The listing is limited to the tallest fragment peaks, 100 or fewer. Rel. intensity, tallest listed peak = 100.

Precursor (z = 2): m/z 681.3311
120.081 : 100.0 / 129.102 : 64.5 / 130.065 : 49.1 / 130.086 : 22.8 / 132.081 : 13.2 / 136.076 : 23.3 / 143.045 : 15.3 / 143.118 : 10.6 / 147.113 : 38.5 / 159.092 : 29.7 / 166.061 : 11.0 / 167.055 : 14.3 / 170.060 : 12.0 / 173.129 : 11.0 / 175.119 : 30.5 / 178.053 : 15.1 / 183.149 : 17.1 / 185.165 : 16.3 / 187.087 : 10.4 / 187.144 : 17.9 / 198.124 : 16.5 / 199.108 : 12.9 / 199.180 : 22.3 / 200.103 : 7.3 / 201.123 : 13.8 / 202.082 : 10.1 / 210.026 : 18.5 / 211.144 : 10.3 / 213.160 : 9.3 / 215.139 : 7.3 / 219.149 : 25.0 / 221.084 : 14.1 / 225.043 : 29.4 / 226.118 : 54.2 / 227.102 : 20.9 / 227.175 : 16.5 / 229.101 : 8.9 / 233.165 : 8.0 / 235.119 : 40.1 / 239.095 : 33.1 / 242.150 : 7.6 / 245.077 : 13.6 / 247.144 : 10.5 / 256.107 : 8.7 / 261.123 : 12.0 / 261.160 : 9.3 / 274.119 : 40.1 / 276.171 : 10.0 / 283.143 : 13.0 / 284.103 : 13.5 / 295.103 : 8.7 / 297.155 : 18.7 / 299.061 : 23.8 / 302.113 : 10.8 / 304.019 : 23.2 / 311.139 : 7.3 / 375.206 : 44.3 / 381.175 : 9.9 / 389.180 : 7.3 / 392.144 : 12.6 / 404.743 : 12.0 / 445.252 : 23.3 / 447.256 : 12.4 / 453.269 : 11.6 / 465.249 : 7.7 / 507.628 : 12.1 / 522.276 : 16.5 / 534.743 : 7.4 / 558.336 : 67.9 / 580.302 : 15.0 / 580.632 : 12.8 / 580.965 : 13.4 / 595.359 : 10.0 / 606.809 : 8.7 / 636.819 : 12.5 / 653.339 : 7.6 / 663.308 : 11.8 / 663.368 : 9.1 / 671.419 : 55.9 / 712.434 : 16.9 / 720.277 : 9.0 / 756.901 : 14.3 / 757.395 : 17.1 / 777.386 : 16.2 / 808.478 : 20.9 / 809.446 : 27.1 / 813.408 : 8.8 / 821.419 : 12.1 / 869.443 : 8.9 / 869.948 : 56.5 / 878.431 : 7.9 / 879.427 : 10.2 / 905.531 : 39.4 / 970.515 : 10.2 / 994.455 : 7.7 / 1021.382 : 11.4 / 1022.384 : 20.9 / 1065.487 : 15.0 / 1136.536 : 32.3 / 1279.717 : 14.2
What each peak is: {"y1 +K": 147.113, "y3 +PM": 375.206, "y4 +F": 522.276, "y7 +LDE": 879.427, "y8 +D": 994.455, "y9 +A": 1065.487, "y10 +A": 1136.536, "b2 +PQ": 226.118, "b3 +A": 297.155, "y1-H2O": 129.102, "y1-NH3": 130.086, "y2-NH3": 261.123, "a2": 198.124, "internal DEF": 392.144, "immonium F": 120.081}
Putative peptide: PQAADLDEFPMK, 0.90
Calculated mass: 1360.6333 Da; Mass error: +10.5 ppm; Bonds covered: 7 of 11; Species: Homo sapiens; Precursor neutral mass: 1360.648 Da; Termini: one end was not made by the enzyme

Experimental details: The origin of the sample is Homo sapiens. Sample conditions: material: oocyte (single cell); time: germinal vesicle stage; treatment: none (immature). The digestion used trypsin. The fragmentation method was HCD, and the measurements were made on Q Exactive HF.